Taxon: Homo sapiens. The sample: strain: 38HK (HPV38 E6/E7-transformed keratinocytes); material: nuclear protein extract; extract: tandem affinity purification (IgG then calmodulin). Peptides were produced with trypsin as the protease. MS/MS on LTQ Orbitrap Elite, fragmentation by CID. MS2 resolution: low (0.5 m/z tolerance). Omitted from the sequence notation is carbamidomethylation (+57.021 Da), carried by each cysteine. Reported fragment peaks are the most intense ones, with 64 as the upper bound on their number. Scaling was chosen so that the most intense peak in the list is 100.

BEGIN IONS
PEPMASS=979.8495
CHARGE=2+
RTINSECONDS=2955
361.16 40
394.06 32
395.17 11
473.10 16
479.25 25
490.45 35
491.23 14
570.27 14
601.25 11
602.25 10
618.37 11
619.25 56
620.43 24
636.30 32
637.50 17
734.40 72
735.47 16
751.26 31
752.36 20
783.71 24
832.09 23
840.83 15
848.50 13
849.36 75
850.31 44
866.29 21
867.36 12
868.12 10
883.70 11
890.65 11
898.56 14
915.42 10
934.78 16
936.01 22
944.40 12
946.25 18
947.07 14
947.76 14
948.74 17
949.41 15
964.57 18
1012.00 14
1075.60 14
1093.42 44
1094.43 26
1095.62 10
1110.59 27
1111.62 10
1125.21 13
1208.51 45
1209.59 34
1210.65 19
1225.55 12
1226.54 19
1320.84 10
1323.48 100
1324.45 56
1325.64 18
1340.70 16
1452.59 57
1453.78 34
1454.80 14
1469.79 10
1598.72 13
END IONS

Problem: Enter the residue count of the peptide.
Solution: Its length is 16 residues.

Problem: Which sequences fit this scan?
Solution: YDDLEDDEDDDEEGER 0.99

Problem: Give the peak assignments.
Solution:
| m/z | ion |
|---|---|
| 361.16 | y3 |
| 394.06 | b3 |
| 395.17 | b3 isotope |
| 479.25 | a4 |
| 490.45 | y4 |
| 601.25 | y5-H2O |
| 618.37 | b5-H2O |
| 619.25 | y5 |
| 620.43 | y5 isotope |
| 636.30 | b5 |
| 734.40 | y6 |
| 735.47 | y6 isotope |
| 751.26 | b6 |
| 840.83 | y14++ |
| 848.50 | b7-H2O |
| 849.36 | y7 |
| 850.31 | y7 isotope |
| 866.29 | b7 |
| 867.36 | b7 isotope |
| 898.56 | y15++ |
| 964.57 | y8 |
| 1093.42 | y9 |
| 1094.43 | y9 isotope |
| 1110.59 | b9 |
| 1111.62 | b9 isotope |
| 1208.51 | y10 |
| 1209.59 | y10 isotope |
| 1225.55 | b10 |
| 1323.48 | y11 |
| 1324.45 | y11 isotope |
| 1452.59 | y12 |
| 1453.78 | y12 isotope |
| 1598.72 | b13 |

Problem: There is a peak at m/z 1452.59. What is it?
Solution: m/z 1452.59, ion y12, the last 12 residues (EDDEDDDEEGER), charge 1+.

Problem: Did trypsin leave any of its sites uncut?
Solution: No.

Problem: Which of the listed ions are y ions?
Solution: y3, y4, y5, y6, y7, y8, y9, y10, y11, y12, y14 and y15.